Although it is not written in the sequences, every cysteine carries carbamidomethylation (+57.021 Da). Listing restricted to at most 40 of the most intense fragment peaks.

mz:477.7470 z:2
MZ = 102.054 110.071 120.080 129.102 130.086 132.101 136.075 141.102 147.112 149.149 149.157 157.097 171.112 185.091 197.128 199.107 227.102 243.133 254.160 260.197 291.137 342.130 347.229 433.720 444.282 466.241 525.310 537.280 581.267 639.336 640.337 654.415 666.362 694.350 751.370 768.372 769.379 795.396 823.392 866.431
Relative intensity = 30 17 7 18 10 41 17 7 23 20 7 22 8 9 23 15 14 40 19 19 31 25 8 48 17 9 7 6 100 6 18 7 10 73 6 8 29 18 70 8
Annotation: 102.054 is imm E, 132.101 is y1, 243.133 is y2-H2O, 254.160 is b2, 291.137 is b5++, 466.241 is b4, 581.267 is b5, 694.350 is b6, 795.396 is a7, 823.392 is b7
Sequence: PRPDDLEI (high, 98%)
Modified residues: none
Calculated monoisotopic mass: 953.4818 Da
Precursor error: -2.5 ppm
Share of listed intensity explained: 49%
Bond coverage: 5 of 7
Protein's organism: Homo sapiens
Observed mass: 953.479 Da
Residues whose order the peaks leave open: P1-R2, P3-D4

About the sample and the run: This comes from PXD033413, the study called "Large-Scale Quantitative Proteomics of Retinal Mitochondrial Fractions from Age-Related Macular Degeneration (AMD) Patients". Organism: Homo sapiens. Sample details: material: retinal pigment epithelium, organelle-enriched fraction; clinical group: no AMD (Minnesota Grading System stage 1). The protease here was trypsin. Which instrument? Orbitrap Fusion Lumos.